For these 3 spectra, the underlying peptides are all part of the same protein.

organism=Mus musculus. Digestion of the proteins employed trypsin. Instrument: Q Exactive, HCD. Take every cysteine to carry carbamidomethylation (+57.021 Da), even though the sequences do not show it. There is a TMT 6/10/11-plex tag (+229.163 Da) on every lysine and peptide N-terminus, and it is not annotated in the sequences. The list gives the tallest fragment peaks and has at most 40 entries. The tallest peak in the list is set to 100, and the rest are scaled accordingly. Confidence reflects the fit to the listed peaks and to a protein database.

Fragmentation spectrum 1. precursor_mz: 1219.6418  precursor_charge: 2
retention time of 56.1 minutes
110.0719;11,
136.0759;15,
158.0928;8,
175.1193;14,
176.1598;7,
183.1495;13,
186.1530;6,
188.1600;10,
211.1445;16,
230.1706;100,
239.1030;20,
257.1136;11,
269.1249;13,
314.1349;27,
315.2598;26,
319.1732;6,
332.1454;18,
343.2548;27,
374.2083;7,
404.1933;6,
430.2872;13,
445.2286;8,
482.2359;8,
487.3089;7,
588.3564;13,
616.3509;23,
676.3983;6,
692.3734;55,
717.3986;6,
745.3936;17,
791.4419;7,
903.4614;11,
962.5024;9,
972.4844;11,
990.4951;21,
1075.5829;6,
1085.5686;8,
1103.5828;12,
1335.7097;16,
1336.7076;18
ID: LSGEETGSLPGNYLVPIYSGR (very strong)
Identified fragments: [(136.08, "Imm-Y"), (158.09, "y1-NH3"), (175.12, "y1"), (183.15, "internal LP-CO"), (211.14, "internal LP"), (230.17, "tag ion"), (269.12, "internal PGN"), (315.26, "a1"), (319.17, "y3"), (343.25, "b1"), (374.21, "internal PIY"), (430.29, "b2"), (482.24, "y4"), (487.31, "b3"), (588.36, "a4"), (616.35, "b4"), (692.37, "y6"), (717.40, "a5"), (745.39, "b5"), (791.44, "y7"), (903.46, "b7"), (962.50, "a8"), (972.48, "b8-H2O"), (990.50, "b8"), (1075.58, "a9"), (1085.57, "b9-H2O"), (1103.58, "b9"), (1335.71, "y12"), (1336.71, "y12 isotope")]

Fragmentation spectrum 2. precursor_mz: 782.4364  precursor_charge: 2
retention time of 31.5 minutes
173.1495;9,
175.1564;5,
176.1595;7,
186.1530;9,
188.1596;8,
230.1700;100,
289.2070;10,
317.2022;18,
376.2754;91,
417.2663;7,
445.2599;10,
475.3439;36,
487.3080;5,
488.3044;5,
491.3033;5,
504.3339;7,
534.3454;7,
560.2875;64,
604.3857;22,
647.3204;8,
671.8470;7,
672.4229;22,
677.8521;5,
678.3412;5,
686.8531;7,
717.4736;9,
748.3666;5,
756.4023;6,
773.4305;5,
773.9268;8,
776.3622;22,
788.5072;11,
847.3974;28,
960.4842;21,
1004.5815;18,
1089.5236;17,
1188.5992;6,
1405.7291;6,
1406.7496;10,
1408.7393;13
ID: SQDSEAIEVK (very strong)
Identified fragments: [(230.17, "tag ion"), (289.21, "a1"), (317.20, "b1"), (376.28, "y1"), (417.27, "a2"), (445.26, "b2"), (475.34, "y2"), (560.29, "b3"), (604.39, "y3"), (647.32, "b4"), (717.47, "y4"), (748.37, "a5"), (773.43, "precursor-H2O^2+"), (773.93, "precursor-NH3^2+"), (776.36, "b5"), (788.51, "y5"), (847.40, "b6"), (960.48, "b7"), (1004.58, "y7"), (1089.52, "b8"), (1188.60, "b9")]

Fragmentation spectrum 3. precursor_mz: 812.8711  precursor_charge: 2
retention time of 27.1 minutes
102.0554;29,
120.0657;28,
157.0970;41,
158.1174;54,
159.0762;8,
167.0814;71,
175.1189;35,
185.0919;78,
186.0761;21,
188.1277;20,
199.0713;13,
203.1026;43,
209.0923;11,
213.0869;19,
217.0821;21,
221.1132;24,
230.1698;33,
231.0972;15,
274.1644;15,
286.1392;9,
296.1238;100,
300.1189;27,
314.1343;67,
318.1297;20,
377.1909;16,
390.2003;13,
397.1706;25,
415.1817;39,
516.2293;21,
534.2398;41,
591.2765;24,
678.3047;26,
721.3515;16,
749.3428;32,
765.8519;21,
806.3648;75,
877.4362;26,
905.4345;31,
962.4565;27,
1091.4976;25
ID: CSNSAGVGEPSETT (very strong)
Identified fragments: [(102.06, "y1-H2O"), (120.07, "y1"), (203.10, "y2-H2O"), (221.11, "y2"), (230.17, "tag ion"), (286.14, "internal VGE"), (296.12, "internal EPS-H2O"), (300.12, "internal SET-H2O"), (314.13, "internal EPS"), (318.13, "internal SET"), (390.20, "b1"), (415.18, "internal PSET"), (516.23, "y5-H2O"), (534.24, "y5"), (591.28, "b3"), (678.30, "b4"), (721.35, "a5"), (749.34, "b5"), (806.36, "b6"), (877.44, "a7"), (905.43, "b7"), (962.46, "b8"), (1091.50, "b9")]

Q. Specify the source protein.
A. Myomesin-1 (Myom1, Q62234).